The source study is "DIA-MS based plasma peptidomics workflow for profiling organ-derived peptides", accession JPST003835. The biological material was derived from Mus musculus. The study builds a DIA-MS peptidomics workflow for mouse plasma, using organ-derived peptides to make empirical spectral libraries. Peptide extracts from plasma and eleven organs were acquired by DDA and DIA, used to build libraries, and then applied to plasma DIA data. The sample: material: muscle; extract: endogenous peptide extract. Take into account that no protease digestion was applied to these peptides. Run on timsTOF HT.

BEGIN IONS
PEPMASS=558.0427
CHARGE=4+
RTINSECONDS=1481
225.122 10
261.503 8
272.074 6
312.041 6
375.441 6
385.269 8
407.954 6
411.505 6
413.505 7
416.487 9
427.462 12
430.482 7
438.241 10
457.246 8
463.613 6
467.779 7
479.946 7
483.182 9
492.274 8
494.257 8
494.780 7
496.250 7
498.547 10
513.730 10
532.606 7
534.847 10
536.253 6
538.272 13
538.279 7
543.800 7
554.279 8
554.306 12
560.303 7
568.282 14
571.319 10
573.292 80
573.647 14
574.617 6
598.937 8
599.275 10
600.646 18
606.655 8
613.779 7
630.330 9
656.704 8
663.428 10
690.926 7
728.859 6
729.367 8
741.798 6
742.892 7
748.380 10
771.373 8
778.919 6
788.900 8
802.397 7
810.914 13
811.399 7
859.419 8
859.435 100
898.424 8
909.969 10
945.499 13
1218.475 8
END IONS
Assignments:
898.424: y(7)
810.914: y(12)²⁺
859.435: y(13)²⁺
573.292: y(13)³⁺
728.859: y(11)-NH3²⁺
802.397: y(12)-NH3²⁺
225.122: b(2)-H2O
536.253: PFYQ internal
729.367: y(11)-NH3²⁺ M+1
ID: (ac)-SLVAVPFYQKRHKHFDQS (toss-up)
Neutral mass: 2228.142 Da